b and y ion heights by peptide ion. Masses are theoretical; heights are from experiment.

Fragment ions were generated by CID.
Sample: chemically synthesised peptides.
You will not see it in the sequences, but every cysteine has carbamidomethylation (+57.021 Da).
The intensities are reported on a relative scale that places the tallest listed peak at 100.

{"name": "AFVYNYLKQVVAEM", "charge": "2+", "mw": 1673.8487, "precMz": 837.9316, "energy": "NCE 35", "ions": [[279.1009, 2.0, "y2"], [318.1812, 2.0, "b3"], [350.1380, 7.0, "y3"], [449.2065, 4.0, "y4"], [548.2748, 12.0, "y5"], [564.2979, 7.0, "b9(2+)"], [595.2875, 2.0, "b5"], [597.8130, 1.0, "y10(2+)"], [613.8320, 36.0, "b10(2+)"], [663.3663, 94.0, "b11(2+)"], [676.3334, 4.0, "y6"], [679.3447, 3.0, "y11(2+)"], [698.8848, 51.0, "b12(2+)"], [728.8788, 6.0, "y12(2+)"], [758.3508, 5.0, "b6"], [763.4061, 100.0, "b13(2+)"], [802.4131, 5.0, "y13(2+)"], [804.4284, 4.0, "y7"], [871.4349, 6.0, "b7"], [917.5125, 4.0, "y8"], [999.5298, 4.0, "b8"], [1080.5758, 2.0, "y9"], [1127.5884, 8.0, "b9"], [1194.6188, 2.0, "y10"], [1226.6569, 21.0, "b10"], [1325.7252, 36.0, "b11"], [1357.6820, 1.0, "y11"], [1396.7623, 20.0, "b12"]]}

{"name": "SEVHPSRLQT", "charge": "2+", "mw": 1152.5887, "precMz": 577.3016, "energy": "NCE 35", "ions": [[217.0819, 3.0, "b2"], [351.2007, 2.0, "y6(2+)"], [419.7301, 27.0, "y7(2+)"], [453.2092, 31.0, "b4"], [453.7432, 5.0, "b8(2+)"], [469.2643, 16.0, "y8(2+)"], [517.7725, 28.0, "b9(2+)"], [550.2620, 2.0, "b5"], [604.3413, 3.0, "y5"], [701.3940, 100.0, "y6"], [793.3951, 2.0, "b7"], [838.4530, 9.0, "y7"], [906.4792, 2.0, "b8"], [937.5214, 1.0, "y8"]]}

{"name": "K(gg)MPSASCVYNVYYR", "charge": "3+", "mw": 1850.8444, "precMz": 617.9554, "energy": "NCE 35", "ions": [[300.6606, 2.0, "y4(2+)"], [315.1574, 3.0, "b5(2+)"], [338.1823, 35.0, "y2"], [357.6821, 4.0, "y5(2+)"], [358.6734, 7.0, "b6(2+)"], [374.1856, 34.0, "b2"], [439.2138, 34.0, "y6(2+)"], [471.2384, 5.0, "b3"], [488.2230, 38.0, "b8(2+)"], [488.7480, 26.0, "y7(2+)"], [501.2456, 100.0, "y3"], [558.2704, 4.0, "b4"], [568.7633, 19.0, "y8(2+)"], [569.7546, 38.0, "b9(2+)"], [600.3140, 49.0, "y4"], [626.7761, 1.0, "b10(2+)"], [629.3076, 8.0, "b5"], [647.7979, 1.0, "y10(2+)"], [676.3103, 63.0, "b11(2+)"], [691.3139, 2.0, "y11(2+)"], [714.3569, 60.0, "y5"], [716.3396, 14.0, "b6"], [739.8403, 62.0, "y12(2+)"], [757.8420, 19.0, "b12(2+)"], [805.3605, 2.0, "y13(2+)"], [839.3736, 12.0, "b13(2+)"], [876.3702, 17.0, "b7"], [877.4203, 92.0, "y6"], [975.4387, 23.0, "b8"], [976.4887, 22.0, "y7"], [1138.5020, 3.0, "b9"]]}

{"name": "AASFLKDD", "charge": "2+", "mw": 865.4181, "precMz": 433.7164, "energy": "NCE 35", "ions": [[134.0448, 2.0, "y1"], [143.0815, 17.0, "b2"], [230.1135, 9.0, "b3"], [249.0717, 9.0, "y2"], [362.6792, 34.0, "y6(2+)"], [367.1976, 5.0, "b7(2+)"], [377.1819, 24.0, "b4"], [398.1978, 5.0, "y7(2+)"], [490.2660, 35.0, "b5"], [618.3610, 5.0, "b6"], [637.3192, 19.0, "y5"], [724.3512, 100.0, "y6"], [733.3879, 8.0, "b7"], [795.3883, 3.0, "y7"]]}

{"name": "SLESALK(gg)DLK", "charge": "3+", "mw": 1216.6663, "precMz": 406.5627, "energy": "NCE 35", "ions": [[147.1128, 9.0, "y1"], [201.1234, 27.0, "b2"], [260.1969, 38.0, "y2"], [309.1845, 14.0, "y4(2+)"], [330.1660, 10.0, "b3"], [365.7265, 10.0, "y5(2+)"], [375.2238, 21.0, "y3"], [401.2451, 4.0, "y6(2+)"], [417.1980, 2.0, "b4"], [444.7611, 20.0, "y7(2+)"], [479.7456, 27.0, "b8(2+)"], [488.2351, 12.0, "b5"], [509.2824, 100.0, "y8(2+)"], [536.2877, 4.0, "b9(2+)"], [565.8244, 4.0, "y9(2+)"], [601.3192, 17.0, "b6"], [617.3617, 11.0, "y4"], [730.4457, 2.0, "y5"]]}

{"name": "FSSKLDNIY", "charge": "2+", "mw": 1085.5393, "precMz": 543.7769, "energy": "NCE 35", "ions": [[182.0812, 22.0, "y1"], [225.6210, 4.0, "b4(2+)"], [235.1077, 8.0, "b2"], [295.1652, 4.0, "y2"], [383.2107, 4.0, "y6(2+)"], [396.6980, 14.0, "b7(2+)"], [409.2082, 6.0, "y3"], [450.2347, 12.0, "b4"], [453.2400, 46.0, "b8(2+)"], [470.2427, 15.0, "y8(2+)"], [524.2351, 11.0, "y4"], [563.3188, 6.0, "b5"], [637.3192, 7.0, "y5"], [678.3457, 10.0, "b6"], [765.4141, 4.0, "y6"], [792.3887, 21.0, "b7"], [852.4462, 16.0, "y7"], [905.4727, 100.0, "b8"], [939.4782, 4.0, "y8"]]}

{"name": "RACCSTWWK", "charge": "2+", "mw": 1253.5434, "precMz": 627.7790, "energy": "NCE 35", "ions": [[228.1455, 1.4, "b2"], [274.6070, 1.4, "b4(2+)"], [333.1921, 21.7, "y2"], [368.6469, 1.4, "b6(2+)"], [388.1761, 2.9, "b3"], [461.6866, 1.4, "b7(2+)"], [514.2098, 8.7, "y7(2+)"], [519.2714, 13.0, "y3"], [548.2068, 4.3, "b4"], [549.7284, 7.2, "y8(2+)"], [554.7262, 7.2, "b8(2+)"], [620.3191, 2.9, "y4"], [635.2388, 2.9, "b5"], [707.3511, 2.9, "y5"], [736.2865, 29.0, "b6"], [867.3818, 1.4, "y6"], [922.3658, 100.0, "b7"], [1027.4125, 2.9, "y7"], [1098.4496, 4.3, "y8"], [1108.4452, 52.2, "b8"]]}

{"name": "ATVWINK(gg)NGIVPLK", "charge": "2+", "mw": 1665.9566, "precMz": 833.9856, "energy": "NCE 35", "ions": [[260.1969, 2.0, "y2"], [272.1605, 2.0, "b3"], [357.2496, 100.0, "y3"], [370.7369, 1.0, "y7(2+)"], [456.3181, 33.0, "y4"], [458.2398, 12.0, "b4"], [491.8058, 2.0, "y8(2+)"], [548.8273, 2.0, "y9(2+)"], [549.7881, 2.0, "b9(2+)"], [569.4021, 3.0, "y5"], [571.3239, 8.0, "b5"], [605.3693, 5.0, "y10(2+)"], [606.3302, 1.0, "b10(2+)"], [626.4236, 16.0, "y6"], [685.3668, 20.0, "b6"], [698.4090, 37.0, "y11(2+)"], [704.3908, 2.0, "b12(2+)"], [740.4665, 37.0, "y7"], [747.9432, 13.0, "y12(2+)"], [760.9328, 4.0, "b13(2+)"], [798.4670, 4.0, "y13(2+)"], [927.5047, 9.0, "b7"], [982.6044, 16.0, "y8"], [1041.5476, 5.0, "b8"], [1096.6473, 50.0, "y9"], [1098.5691, 6.0, "b9"], [1209.7313, 27.0, "y10"], [1211.6531, 18.0, "b10"], [1310.7216, 69.0, "b11"], [1395.8107, 8.0, "y11"], [1407.7743, 1.0, "b12"], [1520.8584, 7.0, "b13"]]}

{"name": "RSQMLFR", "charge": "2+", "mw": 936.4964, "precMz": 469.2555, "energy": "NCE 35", "ions": [[175.1190, 56.2, "y1"], [322.1874, 9.4, "y2"], [372.1990, 9.4, "b3"], [435.2714, 6.2, "y3"], [503.2395, 28.1, "b4"], [566.3119, 12.5, "y4"], [616.3235, 87.5, "b5"], [694.3705, 21.9, "y5"], [763.3920, 100.0, "b6"], [781.4025, 62.5, "y6"]]}

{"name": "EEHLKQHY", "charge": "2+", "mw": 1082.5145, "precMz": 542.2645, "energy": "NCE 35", "ions": [[182.0812, 3.6, "y1"], [319.1401, 10.9, "y2"], [396.1514, 10.9, "b3"], [413.2219, 85.4, "y6(2+)"], [447.1987, 7.3, "y3"], [451.7276, 100.0, "b7(2+)"], [477.7432, 7.3, "y7(2+)"], [509.2354, 10.9, "b4"], [575.2936, 29.1, "y4"], [637.3304, 5.5, "b5"], [688.3777, 9.1, "y5"], [765.3890, 5.5, "b6"], [825.4366, 5.5, "y6"], [902.4479, 7.3, "b7"]]}

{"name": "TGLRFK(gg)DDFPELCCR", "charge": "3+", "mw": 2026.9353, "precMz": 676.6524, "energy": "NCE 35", "ions": [[272.1605, 5.0, "b3"], [288.1686, 1.0, "b5(2+)"], [335.1496, 4.0, "y2"], [409.2376, 7.0, "b6(2+)"], [417.6835, 95.0, "y6(2+)"], [428.2616, 8.0, "b4"], [466.7511, 8.0, "b7(2+)"], [491.2177, 26.0, "y7(2+)"], [495.1802, 25.0, "y3"], [524.2645, 14.0, "b8(2+)"], [548.7311, 3.0, "y8(2+)"], [575.3300, 11.0, "b5"], [597.7988, 60.0, "b9(2+)"], [606.2446, 3.0, "y9(2+)"], [608.2643, 34.0, "y4"], [646.3251, 20.0, "b10(2+)"], [710.8464, 11.0, "b11(2+)"], [727.3136, 4.0, "y10(2+)"], [737.3069, 28.0, "y5"], [767.3884, 15.0, "b12(2+)"], [800.8478, 3.0, "y11(2+)"], [817.4679, 8.0, "b6"], [834.3597, 100.0, "y6"], [847.4037, 5.0, "b13(2+)"], [878.8983, 11.0, "y12(2+)"], [927.4191, 4.0, "b14(2+)"], [932.4948, 8.0, "b7"], [935.4404, 3.0, "y13(2+)"], [963.9511, 2.0, "y14(2+)"], [981.4281, 10.0, "y7"], [1047.5217, 17.0, "b8"], [1096.4551, 3.0, "y8"], [1194.5902, 28.0, "b9"], [1211.4819, 2.0, "y9"]]}